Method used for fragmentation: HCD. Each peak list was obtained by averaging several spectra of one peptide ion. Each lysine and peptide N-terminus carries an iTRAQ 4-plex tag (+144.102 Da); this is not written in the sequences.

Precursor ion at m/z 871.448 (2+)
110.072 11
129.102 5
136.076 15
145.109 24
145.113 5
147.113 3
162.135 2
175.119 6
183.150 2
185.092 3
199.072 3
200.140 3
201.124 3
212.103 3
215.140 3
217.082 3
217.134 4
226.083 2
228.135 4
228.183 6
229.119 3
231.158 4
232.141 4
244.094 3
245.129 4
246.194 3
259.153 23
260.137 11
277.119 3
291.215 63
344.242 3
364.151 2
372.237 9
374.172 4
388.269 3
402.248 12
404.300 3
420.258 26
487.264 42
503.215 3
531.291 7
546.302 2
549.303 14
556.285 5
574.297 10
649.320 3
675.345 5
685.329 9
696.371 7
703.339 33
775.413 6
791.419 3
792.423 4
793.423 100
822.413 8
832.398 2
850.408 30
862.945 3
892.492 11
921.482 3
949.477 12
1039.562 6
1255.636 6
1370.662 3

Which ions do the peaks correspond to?
y1 +K = 291.215, y2 +E = 420.258, y3 +E = 549.303, y4 +F = 696.371, y5 +P = 793.423, y6 +V = 892.492, y7 +F = 1039.562, y9 +SE = 1255.636, y10 +D = 1370.662, b1 +N = 259.153, b2 +L = 372.237, b3 +D = 487.264, b4 +S = 574.297, b5 +E = 703.339, b6 +F = 850.408, b7 +V = 949.477, y2-H2O = 402.248, y3-H2O = 531.291, y5-H2O = 775.413, b4-H2O = 556.285, b5-H2O = 685.329, b6-H2O = 832.398, a1 = 231.158, a2 = 344.242, a4 = 546.302, a5 = 675.345, a6 = 822.413, a7 = 921.482, p-NH3(2+) = 862.945, int SE-H2O = 199.072, int LD-CO = 201.124, int SE = 217.082, int PF-CO = 217.134, int LD = 229.119, int PF = 245.129, int EF = 277.119, int SEF = 364.151, int PFE = 374.172, int PFEE = 503.215, whole tag = 145.109

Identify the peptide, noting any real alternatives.
NLDSEFVPFEEK
Assignment confidence: 99%

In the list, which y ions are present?
y1, y2, y3, y4, y5, y6, y7, y9 and y10.

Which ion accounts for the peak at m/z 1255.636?
The signal at m/z 1255.636 is annotated y9: the last 9 residues (SEFVPFEEK), charge 1+.